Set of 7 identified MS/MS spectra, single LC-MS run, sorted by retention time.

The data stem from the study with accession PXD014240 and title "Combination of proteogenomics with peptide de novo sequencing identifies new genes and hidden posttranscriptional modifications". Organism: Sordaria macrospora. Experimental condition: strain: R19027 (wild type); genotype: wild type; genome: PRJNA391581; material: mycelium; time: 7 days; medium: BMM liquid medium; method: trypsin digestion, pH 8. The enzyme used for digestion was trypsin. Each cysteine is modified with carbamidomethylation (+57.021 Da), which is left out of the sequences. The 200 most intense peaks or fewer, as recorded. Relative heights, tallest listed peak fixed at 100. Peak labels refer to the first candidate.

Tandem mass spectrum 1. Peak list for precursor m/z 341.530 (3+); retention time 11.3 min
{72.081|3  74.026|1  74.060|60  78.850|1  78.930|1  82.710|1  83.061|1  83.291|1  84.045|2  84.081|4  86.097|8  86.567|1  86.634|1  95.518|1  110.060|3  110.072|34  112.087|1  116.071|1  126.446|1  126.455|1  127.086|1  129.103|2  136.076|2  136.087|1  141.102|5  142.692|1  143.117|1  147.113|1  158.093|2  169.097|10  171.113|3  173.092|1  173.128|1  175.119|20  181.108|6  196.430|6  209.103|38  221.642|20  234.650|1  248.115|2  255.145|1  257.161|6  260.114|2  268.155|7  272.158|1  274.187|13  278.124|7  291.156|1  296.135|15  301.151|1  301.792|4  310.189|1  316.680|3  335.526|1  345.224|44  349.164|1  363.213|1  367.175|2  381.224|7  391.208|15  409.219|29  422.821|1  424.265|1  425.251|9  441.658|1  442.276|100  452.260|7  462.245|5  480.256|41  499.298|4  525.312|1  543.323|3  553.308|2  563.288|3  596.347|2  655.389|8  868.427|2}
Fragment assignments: 175.12 y1 +R | 274.19 y2 +V | 345.22 y3 +A | 442.28 y4 +P | 221.64 y4^2 | 543.32 y5 +T | 209.10 b2 +HA | 296.14 b3 +S | 409.22 b4 +L | 480.26 b5 +A | 291.16 b6^2 +T | 158.09 y1-17 | 257.16 y2-17 | 424.27 y4-18 | 425.25 y4-17 | 525.31 y5-18 | 596.35 y6-18 | 278.12 b3-18 | 391.21 b4-18 | 462.25 b5-18 | 563.29 b6-18 | 181.11 a2 | 381.22 a4 | 452.26 a5 | 335.53 p-18^3 | 141.10 internal PA-28 | 143.12 internal AV-28 | 169.10 internal PA | 171.11 internal AV | 173.09 internal AT | 272.16 internal ASL | 72.08 immonium V | 74.06 immonium T | 86.10 immonium L/I | 110.07 immonium H | 112.09 immonium R-17
Plausible peptides:
1. HASLATPAVR	0.99
Modifications: none; Matched intensity: 87%; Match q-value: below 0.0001

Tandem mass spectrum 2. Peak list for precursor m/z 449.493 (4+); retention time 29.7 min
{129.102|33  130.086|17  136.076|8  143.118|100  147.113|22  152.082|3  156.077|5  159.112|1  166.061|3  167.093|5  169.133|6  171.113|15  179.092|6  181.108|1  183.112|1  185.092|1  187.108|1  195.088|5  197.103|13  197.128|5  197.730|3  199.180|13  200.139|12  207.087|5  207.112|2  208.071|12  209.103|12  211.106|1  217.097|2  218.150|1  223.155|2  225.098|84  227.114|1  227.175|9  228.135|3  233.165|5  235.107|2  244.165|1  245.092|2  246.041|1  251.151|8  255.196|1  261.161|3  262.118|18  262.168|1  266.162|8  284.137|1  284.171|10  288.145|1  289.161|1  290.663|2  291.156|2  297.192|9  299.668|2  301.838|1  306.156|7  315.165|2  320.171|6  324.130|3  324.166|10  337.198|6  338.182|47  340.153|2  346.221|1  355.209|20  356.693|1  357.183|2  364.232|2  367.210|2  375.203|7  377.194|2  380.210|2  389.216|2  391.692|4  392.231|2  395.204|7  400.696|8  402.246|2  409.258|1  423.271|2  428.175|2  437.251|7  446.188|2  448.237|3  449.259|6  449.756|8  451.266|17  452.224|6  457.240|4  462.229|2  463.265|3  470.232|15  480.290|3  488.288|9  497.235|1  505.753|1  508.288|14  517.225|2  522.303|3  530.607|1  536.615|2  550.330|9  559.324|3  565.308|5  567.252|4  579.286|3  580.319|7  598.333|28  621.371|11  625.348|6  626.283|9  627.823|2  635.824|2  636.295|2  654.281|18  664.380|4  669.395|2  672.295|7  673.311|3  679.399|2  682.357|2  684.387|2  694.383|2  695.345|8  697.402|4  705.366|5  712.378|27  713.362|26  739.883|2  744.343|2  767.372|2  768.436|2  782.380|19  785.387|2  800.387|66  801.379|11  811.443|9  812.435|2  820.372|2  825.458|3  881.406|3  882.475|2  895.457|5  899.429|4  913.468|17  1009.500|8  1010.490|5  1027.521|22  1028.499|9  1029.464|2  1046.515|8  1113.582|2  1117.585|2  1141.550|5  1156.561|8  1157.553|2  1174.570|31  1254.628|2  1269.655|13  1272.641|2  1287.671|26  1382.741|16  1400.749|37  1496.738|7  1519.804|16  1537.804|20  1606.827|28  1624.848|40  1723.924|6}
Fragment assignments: 147.11 y1 +K | 284.17 y2 +H | 355.21 y3 +A | 470.23 y4 +D | 598.33 y5 +K | 299.67 y5^2 | 713.36 y6 +D | 357.18 y6^2 | 800.39 y7 +S | 400.70 y7^2 | 913.47 y8 +I | 457.24 y8^2 | 1027.52 y9 +N | 1174.57 y10 +F | 1287.67 y11 +L | 1400.75 y12 +L | 1537.80 y13 +H | 1624.85 y14 +S | 1723.92 y15 +V | 171.11 b2 +AV | 395.20 b4 +SH | 508.29 b5 +L | 621.37 b6 +L | 768.44 b7 +F | 882.48 b8 +N | 129.10 y1-18 | 130.09 y1-17 | 266.16 y2-18 | 337.20 y3-18 | 338.18 y3-17 | 452.22 y4-18 | 580.32 y5-18 | 290.66 y5-18^2 | 291.16 y5-17^2 | 695.35 y6-18 | 782.38 y7-18 | 391.69 y7-18^2 | 895.46 y8-18 | 1009.50 y9-18 | 1010.49 y9-17 | 505.75 y9-17^2 | 1156.56 y10-18 | 579.29 y10-17^2 | 1269.66 y11-18 | 635.82 y11-17^2 | 1382.74 y12-18 | 1519.80 y13-18 | 1606.83 y14-18 | 377.19 b4-18 | 143.12 a2 | 367.21 a4 | 480.29 a5 | 159.11 internal VS-28 | 181.11 internal AH-28 | 187.11 internal VS | 197.10 internal SH-28 | 199.18 internal LL-28 | 200.14 internal NI-28 | 207.09 internal SH-18 | 209.10 internal AH | 223.16 internal HL-28 | 225.10 internal SH | 227.18 internal LL | 228.14 internal NI | 233.17 internal LF-28 | 251.15 internal HL | 261.16 internal LF | 262.12 internal FN | 306.16 internal VSH-18 | 315.17 internal NIS | 324.13 internal DAH | 324.17 internal VSH | 364.23 internal HLL | 375.20 internal LFN | 437.25 internal VSHL | 446.19 internal SDKD | 451.27 internal SHLL | 488.29 internal LLFN
Plausible peptides:
1. AVSHLLFNISDKDAHK	0.99
Modifications: none; Matched intensity: 76%; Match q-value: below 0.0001
Likely co-fragmented peptide: YAVYIGGR [z=2] - 235.11 b2 | 289.16 y3 | 402.25 y4 | 497.24 b4 | 565.31 y5 | 664.38 y6

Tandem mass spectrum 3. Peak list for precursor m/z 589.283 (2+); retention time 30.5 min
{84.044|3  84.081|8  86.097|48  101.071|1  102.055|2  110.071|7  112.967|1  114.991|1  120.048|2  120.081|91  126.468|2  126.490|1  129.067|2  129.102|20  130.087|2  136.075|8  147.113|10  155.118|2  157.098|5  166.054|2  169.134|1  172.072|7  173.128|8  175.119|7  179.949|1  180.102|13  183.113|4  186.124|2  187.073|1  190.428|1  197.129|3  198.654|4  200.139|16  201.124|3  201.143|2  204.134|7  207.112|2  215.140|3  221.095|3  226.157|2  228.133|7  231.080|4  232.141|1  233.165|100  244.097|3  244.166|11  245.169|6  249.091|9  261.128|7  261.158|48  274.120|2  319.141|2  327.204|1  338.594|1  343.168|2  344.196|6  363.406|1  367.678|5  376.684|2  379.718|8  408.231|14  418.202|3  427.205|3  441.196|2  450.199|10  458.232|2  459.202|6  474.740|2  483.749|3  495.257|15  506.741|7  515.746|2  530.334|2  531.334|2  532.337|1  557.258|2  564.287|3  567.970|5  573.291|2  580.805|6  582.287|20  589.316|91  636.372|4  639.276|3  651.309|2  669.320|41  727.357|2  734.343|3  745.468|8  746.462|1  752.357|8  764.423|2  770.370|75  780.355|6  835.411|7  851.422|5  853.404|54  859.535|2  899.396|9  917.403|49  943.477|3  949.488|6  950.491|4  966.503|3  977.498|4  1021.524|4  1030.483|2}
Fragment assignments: 147.11 y1 +K | 204.13 y2 +G | 495.26 y5 +SFG | 582.29 y6 +S | 669.32 y7 +S | 770.37 y8 +T | 459.20 y9^2 +M(ox) | 1030.48 y10 +L | 515.75 y10^2 | 261.16 b2 +FL | 917.40 b8 | 129.10 y1-18 | 130.09 y1-17 | 186.12 y2-18 | 651.31 y7-18 | 752.36 y8-18 | 376.68 y8-18^2 | 853.40 y9-64 | 427.21 y9-64^2 | 450.20 y9-18^2 | 483.75 y10-64^2 | 506.74 y10-18^2 | 344.20 b3-64 | 899.40 b8-18 | 233.17 a2 | 221.10 internal M(ox)T-28 | 231.08 internal M(ox)T-18 | 249.09 internal M(ox)T | 261.13 internal LM(ox) | 84.08 immonium K-17 | 86.10 immonium L/I | 120.08 immonium F
Plausible peptides:
1. FLM(ox)TSSSFGGK	0.99
Modifications: oxidation on M3; Matched intensity: 64%; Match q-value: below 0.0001
Likely co-fragmented peptide: VGADAQAYAAIK [z=2] - 157.10 b2 | 228.13 b3 | 636.37 y6 | 950.49 y9 | 1021.52 y10

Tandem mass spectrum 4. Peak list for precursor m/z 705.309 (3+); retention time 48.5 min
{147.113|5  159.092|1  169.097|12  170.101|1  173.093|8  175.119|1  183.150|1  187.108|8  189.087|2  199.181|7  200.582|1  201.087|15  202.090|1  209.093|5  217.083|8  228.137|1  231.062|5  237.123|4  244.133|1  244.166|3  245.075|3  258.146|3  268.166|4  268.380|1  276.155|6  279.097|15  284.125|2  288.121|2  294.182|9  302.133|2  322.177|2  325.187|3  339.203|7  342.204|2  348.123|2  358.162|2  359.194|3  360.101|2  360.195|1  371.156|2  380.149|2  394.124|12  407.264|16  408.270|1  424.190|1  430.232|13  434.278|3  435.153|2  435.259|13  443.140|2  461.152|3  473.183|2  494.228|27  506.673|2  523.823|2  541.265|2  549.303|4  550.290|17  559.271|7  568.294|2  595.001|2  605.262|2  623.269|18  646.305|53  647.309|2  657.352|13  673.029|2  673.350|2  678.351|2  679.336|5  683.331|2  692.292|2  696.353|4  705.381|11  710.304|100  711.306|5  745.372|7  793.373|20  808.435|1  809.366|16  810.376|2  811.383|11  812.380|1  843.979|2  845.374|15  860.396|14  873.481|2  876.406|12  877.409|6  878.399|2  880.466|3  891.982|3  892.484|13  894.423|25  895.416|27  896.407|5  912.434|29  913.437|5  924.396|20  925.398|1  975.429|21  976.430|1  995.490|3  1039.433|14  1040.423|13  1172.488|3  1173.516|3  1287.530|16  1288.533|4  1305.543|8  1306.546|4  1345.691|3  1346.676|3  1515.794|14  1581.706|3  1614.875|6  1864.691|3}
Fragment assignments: 147.11 y1 +K | 276.16 y2 +E | 494.23 y4 +AM(ox) | 623.27 y5 +E | 710.30 y6 +S | 809.37 y7 +V | 924.40 y8 +D | 1039.43 y9 +D | 339.20 b3 +QPI | 696.35 b6 +IDE | 811.38 b7 +D | 912.43 b8 +T | 1305.54 b11 +YDD | 258.15 y2-18 | 359.19 y3-64 | 430.23 y4-64 | 559.27 y5-64 | 605.26 y5-18 | 646.31 y6-64 | 692.29 y6-18 | 745.37 y7-64 | 860.40 y8-64 | 975.43 y9-64 | 209.09 b2-17 | 322.18 b3-17 | 434.28 b4-18 | 435.26 b4-17 | 549.30 b5-18 | 550.29 b5-17 | 678.35 b6-18 | 679.34 b6-17 | 793.37 b7-18 | 894.42 b8-18 | 1287.53 b11-18 | 169.10 internal VS-18 | 173.09 internal EA-28 | 187.11 internal VS | 189.09 internal DT-28 | 201.09 internal EA | 217.08 internal DT | 231.06 internal DD | 245.08 internal DE | 279.10 internal YD | 284.13 internal DVS-18 | 288.12 internal SEA | 302.13 internal DVS | 342.20 internal IID | 348.12 internal EAM(ox) | 358.16 internal IDE | 360.10 internal DED | 394.12 internal YDD | 435.15 internal SEAM(ox) | 461.15 internal DEDT | 568.29 internal PIIDE | 170.10 internal VS-18 iso1 | 202.09 internal EA iso1 | 360.20 y3-64 iso1 | 647.31 y6-64 iso1 | 711.31 y6 iso1 | 810.38 y7 iso1 | 812.38 b7 iso1 | 913.44 b8 iso1 | 925.40 y8 iso1 | 976.43 y9-64 iso1 | 1288.53 b11-18 iso1 | 1306.55 b11 iso1
Plausible peptides:
1. QPIIDEDTYDDVSEAM(ox)EK	0.99
Modifications: oxidation on M16; Matched intensity: 72%; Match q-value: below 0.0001

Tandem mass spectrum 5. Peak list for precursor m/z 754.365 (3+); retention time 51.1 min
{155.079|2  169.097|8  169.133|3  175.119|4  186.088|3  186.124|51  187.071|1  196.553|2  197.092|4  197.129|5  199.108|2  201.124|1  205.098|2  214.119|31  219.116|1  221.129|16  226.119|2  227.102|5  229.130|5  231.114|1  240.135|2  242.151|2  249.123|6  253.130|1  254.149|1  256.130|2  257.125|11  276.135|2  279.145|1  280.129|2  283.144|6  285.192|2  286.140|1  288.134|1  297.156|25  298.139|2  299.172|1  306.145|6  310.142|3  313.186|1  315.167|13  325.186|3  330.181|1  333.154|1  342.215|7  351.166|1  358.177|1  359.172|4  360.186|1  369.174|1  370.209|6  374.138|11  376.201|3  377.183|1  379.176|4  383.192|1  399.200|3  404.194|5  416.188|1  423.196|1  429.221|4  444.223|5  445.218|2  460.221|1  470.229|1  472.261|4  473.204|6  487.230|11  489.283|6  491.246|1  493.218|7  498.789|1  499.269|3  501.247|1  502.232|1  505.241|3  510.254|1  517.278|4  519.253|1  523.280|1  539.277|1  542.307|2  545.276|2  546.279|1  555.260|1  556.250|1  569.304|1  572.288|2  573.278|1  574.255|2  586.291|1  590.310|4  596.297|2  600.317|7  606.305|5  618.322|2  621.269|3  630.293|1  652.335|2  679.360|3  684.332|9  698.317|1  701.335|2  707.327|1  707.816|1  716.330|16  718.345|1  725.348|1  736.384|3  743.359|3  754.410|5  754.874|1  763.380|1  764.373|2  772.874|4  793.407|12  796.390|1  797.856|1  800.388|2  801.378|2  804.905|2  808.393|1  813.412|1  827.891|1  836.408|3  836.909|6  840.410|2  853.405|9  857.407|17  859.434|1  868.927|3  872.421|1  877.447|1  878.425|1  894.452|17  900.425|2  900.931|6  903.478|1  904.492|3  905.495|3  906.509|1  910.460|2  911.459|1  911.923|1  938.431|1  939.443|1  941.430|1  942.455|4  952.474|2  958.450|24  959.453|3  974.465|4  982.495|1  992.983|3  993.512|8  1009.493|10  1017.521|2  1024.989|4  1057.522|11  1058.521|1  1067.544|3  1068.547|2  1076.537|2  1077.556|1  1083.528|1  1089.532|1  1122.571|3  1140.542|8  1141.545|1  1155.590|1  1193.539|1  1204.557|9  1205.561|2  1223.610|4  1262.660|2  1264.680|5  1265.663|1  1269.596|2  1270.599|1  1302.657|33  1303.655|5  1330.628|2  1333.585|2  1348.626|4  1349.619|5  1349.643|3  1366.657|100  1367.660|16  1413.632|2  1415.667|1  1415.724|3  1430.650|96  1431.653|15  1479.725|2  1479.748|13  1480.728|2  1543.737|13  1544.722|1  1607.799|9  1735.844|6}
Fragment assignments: 175.12 y1 +R | 379.18 y3 +GM(ox) | 493.22 y4 +N | 606.31 y5 +L | 743.36 y6 +H | 800.39 y7 +G | 857.41 y8 +G | 958.45 y9 +T | 1333.59 y12 +EM(ox)V | 1430.65 y13 +P | 1543.74 y14 +L | 836.41 y16^2 +GA | 900.43 y18^2 +GA | 214.12 b2 +NV | 315.17 b3 +T | 519.25 b5 +FG | 718.35 b8 +AGA | 1057.52 b11 +LPE | 1204.56 b12 +M(ox) | 429.22 y4-64 | 542.31 y5-64 | 679.36 y6-64 | 736.38 y7-64 | 793.41 y8-64 | 894.45 y9-64 | 941.43 y9-17 | 1269.60 y12-64 | 1366.66 y13-64 | 1413.63 y13-17 | 707.33 y13-17^2 | 763.38 y14-18^2 | 1607.80 y16-64 | 827.89 y16-17^2 | 1735.84 y18-64 | 197.09 b2-17 | 297.16 b3-18 | 298.14 b3-17 | 444.22 b4-18 | 501.25 b5-18 | 502.23 b5-17 | 572.29 b6-18 | 573.28 b6-17 | 630.29 b7-17 | 701.34 b8-17 | 813.41 b9-18 | 910.46 b10-18 | 186.12 a2 | 186.09 internal GAG | 242.15 internal GAL | 257.13 internal GAGA | 276.14 internal FGA | 288.13 internal TFG-18 | 306.15 internal TFG | 313.19 internal AGAL | 333.15 internal FGAG | 374.14 internal PEM(ox) | 377.18 internal TFGA | 473.20 internal PEM(ox)V | 574.26 internal PEM(ox)VT | 911.46 b10-18 iso1 | 959.45 y9 iso1 | 1058.52 b11 iso1 | 1205.56 b12 iso1 | 1270.60 y12-64 iso1 | 1367.66 y13-64 iso1 | 1431.65 y13 iso1
Plausible peptides:
1. NVTFGAGALPEM(ox)VTGGHLNGM(ox)R	0.99
Modifications: oxidation on M12 and oxidation on M21; Matched intensity: 59%; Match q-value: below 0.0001
Likely co-fragmented peptide: EGVTLGVGASFDTQK [z=2] - 187.07 b2 | 286.14 b3 | 491.25 y4 | 725.35 y6 | 853.41 y8 | 952.47 y9 | 1009.49 y10 | 1122.57 y11

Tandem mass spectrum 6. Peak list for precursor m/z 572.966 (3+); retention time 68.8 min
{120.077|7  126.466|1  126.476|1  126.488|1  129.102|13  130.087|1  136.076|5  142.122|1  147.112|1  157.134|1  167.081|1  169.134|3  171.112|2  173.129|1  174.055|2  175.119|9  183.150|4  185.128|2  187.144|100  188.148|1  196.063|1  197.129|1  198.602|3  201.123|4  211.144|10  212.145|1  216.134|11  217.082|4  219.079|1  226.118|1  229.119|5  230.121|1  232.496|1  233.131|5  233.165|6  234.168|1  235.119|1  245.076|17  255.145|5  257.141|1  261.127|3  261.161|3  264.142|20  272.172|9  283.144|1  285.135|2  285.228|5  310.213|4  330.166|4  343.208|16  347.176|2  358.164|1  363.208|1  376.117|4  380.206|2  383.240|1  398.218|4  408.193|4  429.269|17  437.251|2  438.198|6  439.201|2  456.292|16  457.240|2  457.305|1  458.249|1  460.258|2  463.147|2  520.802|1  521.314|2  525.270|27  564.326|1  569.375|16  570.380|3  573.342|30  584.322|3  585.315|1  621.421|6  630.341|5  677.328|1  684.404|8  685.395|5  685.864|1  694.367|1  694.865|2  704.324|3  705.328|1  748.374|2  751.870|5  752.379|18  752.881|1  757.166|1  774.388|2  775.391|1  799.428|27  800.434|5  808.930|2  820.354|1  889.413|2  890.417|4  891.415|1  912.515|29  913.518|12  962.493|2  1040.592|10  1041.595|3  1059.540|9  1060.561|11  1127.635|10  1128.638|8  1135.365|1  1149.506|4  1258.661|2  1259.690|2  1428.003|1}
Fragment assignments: 175.12 y1 +R | 272.17 y2 +P | 343.21 y3 +A | 456.29 y4 +L | 569.38 y5 +L | 684.40 y6 +D | 799.43 y7 +D | 912.52 y8 +L | 1040.59 y9 +K | 520.80 y9^2 | 1127.64 y10 +S | 564.33 y10^2 | 1258.66 y11 +M | 694.37 y12^2 +E | 751.87 y13^2 +D | 330.17 b3 +TLD | 255.15 y2-17 | 685.86 y12-17^2 | 197.13 b2-18 | 187.14 a2 | 157.13 internal LA-28 | 185.13 internal LA | 201.12 internal LD-28 | 216.13 internal SK | 217.08 internal DE-28 | 219.08 internal MS | 229.12 internal LD | 245.08 internal DE | 347.18 internal MSK | 376.12 internal DEM | 460.26 internal MSKL | 463.15 internal DEMS | 188.15 a2 iso1 | 230.12 internal LD iso1 | 570.38 y5 iso1 | 800.43 y7 iso1 | 913.52 y8 iso1 | 1041.60 y9 iso1 | 1128.64 y10 iso1
Plausible peptides:
1. TLDEMSKLDDLLAPR	0.99
Modifications: none; Matched intensity: 54%; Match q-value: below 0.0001

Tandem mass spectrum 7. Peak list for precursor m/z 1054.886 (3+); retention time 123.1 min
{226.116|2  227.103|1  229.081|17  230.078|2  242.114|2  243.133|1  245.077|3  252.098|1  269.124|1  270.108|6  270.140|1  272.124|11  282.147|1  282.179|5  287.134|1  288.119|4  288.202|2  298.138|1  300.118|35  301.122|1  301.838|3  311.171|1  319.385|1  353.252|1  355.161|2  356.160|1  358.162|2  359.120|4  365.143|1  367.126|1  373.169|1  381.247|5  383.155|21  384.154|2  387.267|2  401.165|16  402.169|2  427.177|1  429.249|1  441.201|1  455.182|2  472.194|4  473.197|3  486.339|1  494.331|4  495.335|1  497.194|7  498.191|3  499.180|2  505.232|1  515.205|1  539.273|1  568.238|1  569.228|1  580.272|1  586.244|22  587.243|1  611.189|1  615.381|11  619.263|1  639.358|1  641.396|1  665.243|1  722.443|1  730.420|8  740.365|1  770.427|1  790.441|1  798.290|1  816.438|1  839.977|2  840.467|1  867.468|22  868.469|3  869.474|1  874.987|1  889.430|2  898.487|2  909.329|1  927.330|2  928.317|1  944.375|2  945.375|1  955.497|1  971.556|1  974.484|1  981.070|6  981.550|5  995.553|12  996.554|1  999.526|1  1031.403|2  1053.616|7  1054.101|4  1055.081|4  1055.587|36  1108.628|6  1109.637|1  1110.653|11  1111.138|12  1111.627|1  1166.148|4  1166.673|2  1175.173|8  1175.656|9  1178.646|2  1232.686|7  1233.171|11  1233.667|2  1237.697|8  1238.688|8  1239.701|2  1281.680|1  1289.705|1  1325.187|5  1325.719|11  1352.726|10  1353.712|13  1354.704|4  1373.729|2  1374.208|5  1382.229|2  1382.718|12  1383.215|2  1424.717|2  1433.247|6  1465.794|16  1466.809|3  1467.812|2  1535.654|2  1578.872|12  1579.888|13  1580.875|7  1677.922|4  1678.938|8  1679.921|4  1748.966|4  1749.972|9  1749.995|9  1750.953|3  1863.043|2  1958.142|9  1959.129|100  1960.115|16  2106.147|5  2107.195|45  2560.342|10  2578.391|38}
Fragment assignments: 288.20 y2 +LR | 387.27 y3 +V | 486.34 y4 +V | 615.38 y5 +E | 730.42 y6 +D | 867.47 y7 +H | 995.55 y8 +K | 1108.63 y9 +L | 1237.70 y10 +E | 1352.73 y11 +D | 1465.79 y12 +I | 1578.87 y13 +L | 1677.92 y14 +V | 1748.97 y15 +A | 874.99 y15^2 | 1959.13 y17 +PI | 2106.15 y18 +F | 229.08 b2 +(ac)-AD | 300.12 b3 +A | 401.17 b4 +T | 515.21 b5 +N | 586.24 b6 +A | 944.38 b9 +NDE | 971.56 y17-17^2 | 1166.15 y20-17^2 | 2560.34 y22-17 | 383.16 b4-18 | 497.19 b5-18 | 498.19 b5-17 | 568.24 b6-18 | 569.23 b6-17 | 798.29 b8-17 | 927.33 b9-17 | 272.12 a3 | 373.17 a4 | 230.08 internal ND | 243.13 internal EL | 245.08 internal DE | 269.12 internal ATN-18 | 270.11 internal DAT-18 | 282.18 internal PIA | 287.13 internal ATN | 288.12 internal DAT | 358.16 internal DEL | 359.12 internal NDE | 381.25 internal PIAV | 429.25 internal FPIA | 494.33 internal PIAVL | 301.12 b3 iso1 | 384.15 b4-18 iso1 | 402.17 b4 iso1 | 495.34 internal PIAVL iso1 | 587.24 b6 iso1 | 868.47 y7 iso1 | 869.47 y7 iso2 | 945.38 b9 iso1 | 996.55 y8 iso1 | 1109.64 y9 iso1 | 1466.81 y12 iso1 | 1467.81 y12 iso2 | 1579.89 y13 iso1
Plausible peptides:
1. (ac)-ADATNANDELFPIAVLIDELKHDEVVLR	0.99
Modifications: acetylation on the N-terminus; Matched intensity: 52%; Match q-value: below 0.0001